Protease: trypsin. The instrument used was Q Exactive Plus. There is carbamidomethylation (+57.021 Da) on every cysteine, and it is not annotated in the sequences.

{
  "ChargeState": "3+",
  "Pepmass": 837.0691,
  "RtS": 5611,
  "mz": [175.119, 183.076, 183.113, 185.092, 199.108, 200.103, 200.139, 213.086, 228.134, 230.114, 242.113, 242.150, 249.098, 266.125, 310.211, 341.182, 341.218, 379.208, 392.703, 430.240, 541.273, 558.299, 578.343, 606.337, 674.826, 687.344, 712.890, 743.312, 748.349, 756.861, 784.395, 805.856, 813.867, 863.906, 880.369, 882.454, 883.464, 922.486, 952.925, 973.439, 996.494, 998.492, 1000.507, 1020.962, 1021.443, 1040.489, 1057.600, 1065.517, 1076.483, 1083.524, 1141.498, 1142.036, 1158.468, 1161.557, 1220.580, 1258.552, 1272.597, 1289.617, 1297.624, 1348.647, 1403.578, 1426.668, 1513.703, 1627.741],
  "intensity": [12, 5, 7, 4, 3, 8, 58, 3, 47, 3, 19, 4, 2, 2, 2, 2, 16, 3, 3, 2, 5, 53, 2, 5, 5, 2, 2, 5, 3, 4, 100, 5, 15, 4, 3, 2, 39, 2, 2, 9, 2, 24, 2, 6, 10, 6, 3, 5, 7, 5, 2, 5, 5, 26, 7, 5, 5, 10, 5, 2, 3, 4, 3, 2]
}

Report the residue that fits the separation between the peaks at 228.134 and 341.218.
The gap comes to 113.084. The residue that fits is leucine or isoleucine (L/I), residue mass 113.084.

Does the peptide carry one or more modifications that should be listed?
No, none to report.

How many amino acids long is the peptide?
Peptide length = 21 residues.

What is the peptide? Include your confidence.
NIIQHFENSHQYDVPEPGTQR (confident, 99%)

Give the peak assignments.
175.119  y1+
200.139  a2+
228.134  b2+
230.114  int. TQ
242.150  int. IQ
266.125  int. QH
341.218  b3+
379.208  int. IQH
392.703  y7++
541.273  y5-NH3+
558.299  y5+
578.343  a5+
606.337  b5+
674.826  b11++
687.344  y6+
748.349  y13-H2O++
784.395  y7+
805.856  y14-NH3++
813.867  b13++
882.454  b7+
883.464  y8+
996.494  b8+
998.492  y9+
1020.962  y17++
1065.517  b9-H2O+
1076.483  y18-NH3++
1083.524  b9+
1161.557  y10+
1220.580  b10+
1272.597  y11-NH3+
1289.617  y11+
1348.647  b11+
1426.668  y12+
1513.703  y13+
1627.741  y14+

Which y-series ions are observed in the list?
y1, y5, y6, y7, y8, y9, y10, y11, y12, y13, y14 and y17.

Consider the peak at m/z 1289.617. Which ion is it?
The peak at m/z 1289.617 is the ion y11+, which here means the last 11 residues (QYDVPEPGTQR), charge 1+.